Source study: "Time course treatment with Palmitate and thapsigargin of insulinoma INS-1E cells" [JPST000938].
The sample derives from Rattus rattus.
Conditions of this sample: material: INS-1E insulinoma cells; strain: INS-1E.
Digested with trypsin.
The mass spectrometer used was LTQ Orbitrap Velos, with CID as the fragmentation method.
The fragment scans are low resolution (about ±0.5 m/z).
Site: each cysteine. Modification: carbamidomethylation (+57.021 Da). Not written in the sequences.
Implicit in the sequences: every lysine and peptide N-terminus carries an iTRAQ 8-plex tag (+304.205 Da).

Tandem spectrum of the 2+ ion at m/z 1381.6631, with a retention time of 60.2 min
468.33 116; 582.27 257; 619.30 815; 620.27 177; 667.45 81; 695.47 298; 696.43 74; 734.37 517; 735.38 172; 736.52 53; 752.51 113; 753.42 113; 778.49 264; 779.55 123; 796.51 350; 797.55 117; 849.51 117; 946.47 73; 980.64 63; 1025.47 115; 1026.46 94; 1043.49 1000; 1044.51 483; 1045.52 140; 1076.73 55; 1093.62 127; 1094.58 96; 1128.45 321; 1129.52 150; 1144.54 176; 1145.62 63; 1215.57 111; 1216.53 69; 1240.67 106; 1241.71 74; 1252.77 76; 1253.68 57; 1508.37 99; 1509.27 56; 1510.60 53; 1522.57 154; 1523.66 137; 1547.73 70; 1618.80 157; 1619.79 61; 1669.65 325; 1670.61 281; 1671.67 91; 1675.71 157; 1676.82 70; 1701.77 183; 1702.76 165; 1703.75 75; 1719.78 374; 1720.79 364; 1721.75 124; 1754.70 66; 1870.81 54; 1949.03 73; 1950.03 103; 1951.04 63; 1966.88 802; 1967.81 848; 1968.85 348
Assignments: 619.30 = y5; 734.37 = y6 +D; 849.51 = y7 +D; 946.47 = y8 +P; 1043.49 = y9 +P; 1144.54 = y10 +T; 1215.57 = y11 +A; 1522.57 = y13 +FC; 1669.65 = y14 +F; 1966.88 = y17 +PSI; 468.33 = b1 +Y; 582.27 = b2 +N; 695.47 = b3 +L; 796.51 = b4 +T; 980.64 = b6 +PS; 1093.62 = b7 +I; 1240.67 = b8 +F; 1547.73 = b10 +FC; 1618.80 = b11 +A; 1719.78 = b12 +T; 778.49 = b4-H2O; 1076.73 = b7-NH3; 1701.77 = b12-H2O; 667.45 = a3; 1025.47 = y9-H2O or y18-H2O 2+; 620.27 = y5 M+1; 696.43 = b3 M+1; 735.38 = y6 M+1; 779.55 = b4-H2O M+1; 797.55 = b4 M+1; 1044.51 = y9 M+1; 1094.58 = b7 M+1; 1145.62 = y10 M+1; 1216.53 = y11 M+1; 1241.71 = b8 M+1; 1523.66 = y13 M+1; 1619.79 = b11 M+1; 1670.61 = y14 M+1; 1702.76 = b12-H2O M+1; 1720.79 = b12 M+1; 1967.81 = y17 M+1
Sequence: YNLTPSIFFCATPPDDGNLCR
ID confidence: 0.99
Lower-ranked matches: none close
Monoisotopic mass: 2761.3147 Da
Error: -1.1 ppm
Intensity explained: 80%
Backbone bonds with an ion: 14 of 20
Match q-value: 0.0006
Observed mass: 2761.312 Da